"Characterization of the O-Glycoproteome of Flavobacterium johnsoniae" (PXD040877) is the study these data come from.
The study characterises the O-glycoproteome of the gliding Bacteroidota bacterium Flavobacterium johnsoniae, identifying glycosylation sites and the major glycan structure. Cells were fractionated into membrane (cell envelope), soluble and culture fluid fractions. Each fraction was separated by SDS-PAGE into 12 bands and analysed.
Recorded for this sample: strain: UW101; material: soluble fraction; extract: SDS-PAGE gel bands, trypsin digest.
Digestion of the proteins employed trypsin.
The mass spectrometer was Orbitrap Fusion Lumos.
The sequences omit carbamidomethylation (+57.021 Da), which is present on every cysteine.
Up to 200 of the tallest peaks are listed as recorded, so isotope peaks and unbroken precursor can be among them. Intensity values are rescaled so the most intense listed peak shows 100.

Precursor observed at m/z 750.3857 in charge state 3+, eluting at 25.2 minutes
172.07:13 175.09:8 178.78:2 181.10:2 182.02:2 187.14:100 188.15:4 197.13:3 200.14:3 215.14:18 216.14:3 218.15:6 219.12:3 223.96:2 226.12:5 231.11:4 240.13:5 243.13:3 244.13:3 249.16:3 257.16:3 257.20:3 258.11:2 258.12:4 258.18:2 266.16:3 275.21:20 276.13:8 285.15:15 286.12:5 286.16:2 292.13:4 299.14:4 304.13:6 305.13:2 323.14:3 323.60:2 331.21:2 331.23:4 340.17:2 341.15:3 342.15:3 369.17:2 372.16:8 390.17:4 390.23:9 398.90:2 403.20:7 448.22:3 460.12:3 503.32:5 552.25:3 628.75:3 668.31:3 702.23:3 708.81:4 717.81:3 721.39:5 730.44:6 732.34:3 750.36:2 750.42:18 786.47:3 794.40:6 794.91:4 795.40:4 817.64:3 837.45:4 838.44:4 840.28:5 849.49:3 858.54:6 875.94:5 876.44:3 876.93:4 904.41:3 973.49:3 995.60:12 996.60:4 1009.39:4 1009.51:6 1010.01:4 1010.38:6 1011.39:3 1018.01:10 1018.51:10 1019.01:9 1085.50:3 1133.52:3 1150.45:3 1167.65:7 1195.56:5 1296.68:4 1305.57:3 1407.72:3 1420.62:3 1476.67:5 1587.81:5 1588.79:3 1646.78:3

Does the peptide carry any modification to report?
No, none to report.

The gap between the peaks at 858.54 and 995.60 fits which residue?
The peaks are 137.06 apart, matching histidine (H) with residue mass 137.06.

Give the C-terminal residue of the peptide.
The residue is lysine (K).

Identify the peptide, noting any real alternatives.
TIGNLYYQEGDHKNIIDKK (high)

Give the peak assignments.
172.07 int. GN, 187.14 a2, 188.15 a2 isotope, 197.13 b2-H2O, 215.14 b2, 216.14 b2 isotope, 244.13 int. DK, 257.20 y2-H2O, 258.11 int. QE, 258.18 y2-NH3, 266.16 int. HK, 275.21 y2, 285.15 int. IGN, 286.16 int. IGN isotope, 292.13 int. YQ, 369.17 b4-NH3, 390.23 y3, 448.22 int. GNLY, 503.32 y4, 730.44 y6, 794.40 y13^2, 794.91 y13^2 isotope, 858.54 y7, 875.94 y14^2, 876.44 y14^2 isotope, 995.60 y8, 996.60 y8 isotope, 1018.01 y17^2, 1018.51 y17^2 isotope, 1019.01 y17^2 2nd isotope, 1167.65 y10, 1296.68 y11, 1407.72 y12-NH3, 1587.81 y13

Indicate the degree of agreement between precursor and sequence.
Theoretical m/z = 750.3902, thus error = -6.0 ppm.

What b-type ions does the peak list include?
b2.

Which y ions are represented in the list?
y2, y3, y4, y6, y7, y8, y10, y11, y13, y14 and y17.

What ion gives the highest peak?
Ion: a2. m/z: 187.14. Corresponds to the first 2 residues (TI), charge 1+, minus CO.